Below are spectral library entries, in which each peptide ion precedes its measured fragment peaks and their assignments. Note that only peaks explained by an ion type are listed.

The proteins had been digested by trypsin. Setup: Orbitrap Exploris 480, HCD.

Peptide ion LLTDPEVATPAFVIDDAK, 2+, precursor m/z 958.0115
120.08 37 imm(F)
129.10 50 y1-H2O+
130.09 16 y1-NH3+
143.12 16 int. VA-CO
147.11 20 y1+
169.10 17 int. PA
171.11 19 int. VA
185.09 9 int. DP-CO
185.16 10 int. VI-CO
199.11 22 int. TP
199.18 78 a2+
201.12 16 y2-NH3+
213.09 13 int. DP
213.16 12 int. VI
215.14 13 int. LT
218.15 10 y2+
227.10 59 int. PE
227.17 65 b2+
229.12 11 int. EV
316.16 10 int. PAF
326.17 35 int. PEV
342.13 15 int. DPE
397.21 17 int. PEVA
415.23 12 int. PAFV
443.25 12 b4+
448.20 18 y4+
498.25 16 int. PEVAT
561.28 22 y5+
660.35 16 y6+
807.42 13 y7+
878.45 9 y8+
940.49 14 b9+
975.51 100 y9+
1076.56 48 y10+
1147.59 85 y11+
1246.68 35 y12+
1375.70 15 y13+
1472.75 55 y14+
Chance of being right: 0.99

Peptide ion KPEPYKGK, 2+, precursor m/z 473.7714
129.10 100 y1-H2O+
130.09 14 y1-NH3+
147.11 37 y1+
186.12 5 y2-H2O+
204.13 16 y2+
226.15 9 b2+
337.19 9 b3-H2O+
355.20 5 b3+
464.77 5 p-H2O++
465.26 10 p-NH3++
592.35 18 y5+
703.37 6 y6-H2O+
721.39 6 y6+
818.44 25 y7+
Chance of being right: 0.95

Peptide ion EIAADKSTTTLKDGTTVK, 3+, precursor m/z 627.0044
129.10 100 y1-H2O+
130.09 16 y1-NH3+
147.11 30 y1+
157.13 13 int. IA-CO
185.13 7 int. IA
215.14 68 a2+
225.12 5 b2-H2O+
243.13 12 b2+
244.13 9 int. DK
246.18 5 y2+
258.11 4 int. AAD
296.16 9 b3-H2O+
314.17 5 b3+
546.30 12 y16+++
617.33 5 y12-H2O++
620.32 14 y6+
621.00 15 p-H2O+++
621.33 21 p-NH3+++
690.38 11 y13++
747.90 8 y14++
748.41 21 y7+
783.42 7 y15++
810.44 4 y16-NH3++
818.94 29 y16++
861.50 6 y8+
962.55 5 y9+
1063.61 5 y10+
1164.66 5 y11+
1251.68 10 y12+
Chance of being right: 0.99

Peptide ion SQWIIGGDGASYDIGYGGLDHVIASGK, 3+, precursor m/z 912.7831
110.07 9 imm(H)
129.10 20 y1-H2O+
136.07 35 imm(Y)
147.11 6 y1+
159.09 47 imm(W)
187.11 6 y2-NH3+
199.07 10 b2-NH3+
204.13 10 y2+
216.10 100 b2+
228.13 8 int. IGG
251.10 8 int. SY
272.17 29 int. WI-CO
279.10 6 int. YD
291.16 18 y3+
300.17 16 int. WI
362.20 24 y4+
366.13 6 int. SYD
385.15 6 b3-NH3+
402.17 71 b3+
475.29 15 y5+
515.26 24 b4+
711.41 9 y7+
826.44 6 y8+
940.45 7 y19++
996.53 7 y10+
1026.49 6 y21++
1053.56 27 y11+
1055.00 15 y22++
1055.50 23 y22++ iso1
1111.54 16 y23++
1216.61 12 y12+
1273.64 46 y13+
1386.73 17 y14+
1501.75 14 y15+
1664.83 8 y16+
1751.87 9 y17+
Chance of being right: 0.99

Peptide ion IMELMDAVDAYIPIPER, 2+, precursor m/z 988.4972
136.07 100 imm(Y)
175.12 30 y1+
217.14 22 a2+
245.13 23 b2+
374.17 27 b3+
401.21 26 y3+
611.35 34 y5+
1073.56 22 y9+
1358.68 21 y12+
1489.74 19 y13+
Chance of being right: 0.99